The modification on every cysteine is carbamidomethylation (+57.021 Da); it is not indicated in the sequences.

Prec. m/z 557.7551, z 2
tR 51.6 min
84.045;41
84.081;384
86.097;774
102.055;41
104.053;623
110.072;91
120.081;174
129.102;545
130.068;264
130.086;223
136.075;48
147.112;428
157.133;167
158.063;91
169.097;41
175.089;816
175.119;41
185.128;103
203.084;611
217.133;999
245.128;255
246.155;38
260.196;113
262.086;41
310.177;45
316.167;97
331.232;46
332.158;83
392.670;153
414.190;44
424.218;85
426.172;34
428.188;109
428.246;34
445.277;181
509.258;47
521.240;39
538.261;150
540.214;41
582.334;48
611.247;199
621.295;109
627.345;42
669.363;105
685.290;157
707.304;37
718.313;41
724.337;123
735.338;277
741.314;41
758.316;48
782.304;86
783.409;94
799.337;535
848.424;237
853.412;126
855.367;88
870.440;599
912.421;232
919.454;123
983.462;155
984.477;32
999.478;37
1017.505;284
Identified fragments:
y1 +K 147.11
y2 +Y 310.18
y3 +N 424.22
y4 +N 538.26
y5 +M[Oxidation] 685.29
y6 +N 799.34
y7 +L 912.42
y8 +A 983.46
b2 +MA 203.08
b3 +L 316.17
y1-18 129.10
y1-17 130.09
y5-64 621.30
y6-64 735.34
y6-17 782.30
y7-64 848.42
a2 175.09
AL-28 internal 157.13
AL internal 185.13
NM[Oxidation] internal 262.09
imm(K-17) 84.08
imm(L/I) 86.10
imm(M) 104.05
imm(Y) 136.08
Matches:
- MALNM[Oxidation]NNYK	very high
Mods: oxidation on M5
Calculated mass: 1113.4947 Da
Precursor mass error: +0.8 ppm
Matched intensity: 58%
Backbone bonds with an ion: 8 of 8
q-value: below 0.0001
Residues the ladder does not order: none
Probable co-eluting peptide: PFSNSHNALK, 2+, precursor 557.79. Ions: b2 245.13, y2 260.20, y3 331.23, b3 332.16, y4 445.28, y5 582.33, y6 669.36, y7 783.41, b8 855.37, y8 870.44, y9 1017.51

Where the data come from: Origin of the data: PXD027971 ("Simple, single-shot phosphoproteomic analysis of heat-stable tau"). Species in the dataset: Macaca mulatta and Rattus norvegicus. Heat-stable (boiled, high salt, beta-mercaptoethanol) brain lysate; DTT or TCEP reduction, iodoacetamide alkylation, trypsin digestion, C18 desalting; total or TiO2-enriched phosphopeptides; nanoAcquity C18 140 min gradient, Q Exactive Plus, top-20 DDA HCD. The sample: material: dorsolateral prefrontal cortex; time: 15.5 years of age; age group: young; extract: heat-stable fraction, total lysate (unenriched). Digested with trypsin.